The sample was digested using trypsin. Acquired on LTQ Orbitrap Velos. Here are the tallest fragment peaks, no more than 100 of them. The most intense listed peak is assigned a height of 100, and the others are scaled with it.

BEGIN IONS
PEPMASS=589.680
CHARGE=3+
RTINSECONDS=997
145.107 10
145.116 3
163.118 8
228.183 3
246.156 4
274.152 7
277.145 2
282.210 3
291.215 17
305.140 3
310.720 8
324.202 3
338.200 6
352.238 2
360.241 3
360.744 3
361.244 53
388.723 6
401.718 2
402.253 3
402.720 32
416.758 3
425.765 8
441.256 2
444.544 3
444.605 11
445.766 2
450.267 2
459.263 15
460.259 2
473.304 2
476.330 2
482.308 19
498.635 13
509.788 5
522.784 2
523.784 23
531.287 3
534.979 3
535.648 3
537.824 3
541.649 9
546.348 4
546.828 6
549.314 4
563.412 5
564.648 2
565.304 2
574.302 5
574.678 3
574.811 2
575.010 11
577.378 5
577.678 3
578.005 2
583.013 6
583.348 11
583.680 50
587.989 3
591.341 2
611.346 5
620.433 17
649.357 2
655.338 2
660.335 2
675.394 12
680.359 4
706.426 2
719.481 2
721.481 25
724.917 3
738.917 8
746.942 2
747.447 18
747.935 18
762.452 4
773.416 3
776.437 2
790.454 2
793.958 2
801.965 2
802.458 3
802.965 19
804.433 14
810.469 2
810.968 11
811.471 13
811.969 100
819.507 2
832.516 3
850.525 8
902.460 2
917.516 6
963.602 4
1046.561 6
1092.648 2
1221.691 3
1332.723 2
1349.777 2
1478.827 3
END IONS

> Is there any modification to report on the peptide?
Yes: an iTRAQ 4-plex tag on the N-terminus, an iTRAQ 4-plex tag on K2, an iTRAQ 4-plex tag on K9 and an iTRAQ 4-plex tag on K10.

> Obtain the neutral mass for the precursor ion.
Using (m/z − 1.00728) × 3, the mass is 1766.018 Da.

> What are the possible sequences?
{"(itraq4)-EK(itraq4)EELETGK(itraq4)K(itraq4)": "99%"}

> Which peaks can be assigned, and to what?
145.107 is whole tag, 246.156 is a1, 274.152 is b1, 282.210 is y2^2, 291.215 is y1, 310.720 is y3^2, 338.200 is b3^2, 352.238 is y4-H2O^2, 361.244 is y4^2, 402.253 is int K(itraq4)E, 402.720 is b4^2, 416.758 is y5-H2O^2, 425.765 is y5^2, 459.263 is b5^2, 473.304 is y6-H2O^2, 482.308 is y6^2, 498.635 is y9^3, 523.784 is b6^2, 531.287 is int K(itraq4)EE, 537.824 is y7-H2O^2, 546.348 is b2, 546.828 is y7^2, 563.412 is y2, 565.304 is b7-H2O^2, 574.302 is b7^2, 574.811 is b7^2 13C, 583.680 is precursor-H2O^3, 611.346 is y8^2, 620.433 is y3, 675.394 is b3, 721.481 is y4, 738.917 is b9^2, 747.447 is y9^2, 776.437 is a4, 804.433 is b4, 832.516 is y5-H2O, 850.525 is y5, 917.516 is b5, 963.602 is y6, 1046.561 is b6, 1092.648 is y7, 1221.691 is y8